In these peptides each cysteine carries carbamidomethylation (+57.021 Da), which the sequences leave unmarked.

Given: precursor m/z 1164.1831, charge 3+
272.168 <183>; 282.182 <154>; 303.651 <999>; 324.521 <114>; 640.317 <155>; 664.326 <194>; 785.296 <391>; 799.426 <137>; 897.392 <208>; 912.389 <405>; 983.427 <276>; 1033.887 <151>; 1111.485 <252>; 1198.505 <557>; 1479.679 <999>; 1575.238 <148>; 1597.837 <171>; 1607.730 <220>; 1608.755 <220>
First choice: no reliable match

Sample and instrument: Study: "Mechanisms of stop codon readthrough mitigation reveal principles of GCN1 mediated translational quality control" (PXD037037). Species in the dataset: Caenorhabditis elegans and Homo sapiens. The enzyme used for digestion was trypsin. MS instrument: Q Exactive HF | fragmentation: HCD.